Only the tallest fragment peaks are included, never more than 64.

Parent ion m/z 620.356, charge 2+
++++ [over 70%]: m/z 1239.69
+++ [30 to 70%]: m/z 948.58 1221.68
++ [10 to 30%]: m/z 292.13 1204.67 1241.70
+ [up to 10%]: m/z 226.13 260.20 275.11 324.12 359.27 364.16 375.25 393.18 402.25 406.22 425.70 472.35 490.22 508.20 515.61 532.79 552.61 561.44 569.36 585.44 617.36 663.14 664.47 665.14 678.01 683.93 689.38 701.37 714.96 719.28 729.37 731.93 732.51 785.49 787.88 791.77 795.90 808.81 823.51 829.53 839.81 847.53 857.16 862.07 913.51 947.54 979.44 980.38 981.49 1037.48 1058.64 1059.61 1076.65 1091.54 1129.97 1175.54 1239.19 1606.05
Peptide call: YQTDFILVLK (confident)
Calculated monoisotopic mass: 1238.6911 Da
Intensity explained: 57%
Cleavages seen: 8 of 9
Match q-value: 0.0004
Protein: Putative protein CASTOR3P (CASTOR3P, Q8NAP1)
Species: Homo sapiens
Observed mass: 1238.697 Da
Fragment matches:
260.20,y2
359.27,y3
472.35,y4
585.44,y5
732.51,y6
847.53,y7
948.58,y8
1076.65,y9
292.13,b2
393.18,b3
508.20,b4
829.53,y7-H2O
1058.64,y9-H2O
1059.61,y9-NH3
275.11,b2-NH3
1239.69,parent
364.16,int(TDF)

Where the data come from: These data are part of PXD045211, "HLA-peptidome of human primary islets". The specimen is from Homo sapiens. Recorded for this sample: material: pancreatic islets; clinical group: non-diabetic donor; treatment: none (untreated); extract: HLA class I-bound peptides (W6/32 immunoprecipitation). Undigested sample; no protease applied. The instrument in this experiment was timsTOF SCP.